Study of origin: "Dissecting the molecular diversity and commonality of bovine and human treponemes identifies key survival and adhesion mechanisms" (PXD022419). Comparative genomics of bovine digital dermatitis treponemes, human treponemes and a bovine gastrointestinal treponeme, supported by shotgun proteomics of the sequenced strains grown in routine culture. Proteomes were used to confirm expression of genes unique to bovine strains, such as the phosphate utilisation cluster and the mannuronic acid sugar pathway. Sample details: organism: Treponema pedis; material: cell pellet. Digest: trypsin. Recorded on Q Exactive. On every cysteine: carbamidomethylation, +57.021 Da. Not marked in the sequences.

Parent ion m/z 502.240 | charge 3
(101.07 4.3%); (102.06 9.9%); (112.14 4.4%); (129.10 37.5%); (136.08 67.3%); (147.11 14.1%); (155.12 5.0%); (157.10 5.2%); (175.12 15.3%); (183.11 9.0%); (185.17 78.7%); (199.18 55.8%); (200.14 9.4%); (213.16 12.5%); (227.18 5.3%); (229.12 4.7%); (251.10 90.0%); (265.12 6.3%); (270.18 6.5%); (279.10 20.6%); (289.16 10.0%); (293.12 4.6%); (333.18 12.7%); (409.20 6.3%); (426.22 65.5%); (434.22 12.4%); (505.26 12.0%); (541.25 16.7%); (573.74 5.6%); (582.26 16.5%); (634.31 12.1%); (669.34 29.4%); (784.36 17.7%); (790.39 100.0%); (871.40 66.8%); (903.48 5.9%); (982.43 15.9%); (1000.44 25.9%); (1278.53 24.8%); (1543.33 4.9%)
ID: LLDYESDKDHNR (confidence 0.99)
Modifications: none; Elemental formula: C63H97N19O24; Cleavages seen: 10 of 11; Source protein: glutamate formimidoyltransferase (TPE_0827, S5ZYW3); Location: 35-46; Stretches of unproven order: none
Ions assigned: 102.06 = Imm-E; 136.08 = Imm-Y; 175.12 = y1+; 199.18 = a2+; 227.18 = b2+; 229.12 = internal LD; 251.10 = internal DY-CO; 265.12 = internal YE-CO; 279.10 = internal DY; 289.16 = y2+; 293.12 = internal YE; 409.20 = y3-NH3+; 426.22 = y3+; 505.26 = b4+; 541.25 = y4+; 573.74 = y9-NH3++; 582.26 = y9++; 634.31 = b5+; 669.34 = y5+; 784.36 = y6+; 871.40 = y7+; 982.43 = y8-H2O+; 1000.44 = y8+; 1278.53 = y10+
Probably mixed in: VIGVEATGEK [z=2] - 147.11 = y1+; 213.16 = b2+; 270.18 = b3+; 333.18 = y3+; 434.22 = y4+; 790.39 = y8+; 903.48 = y9+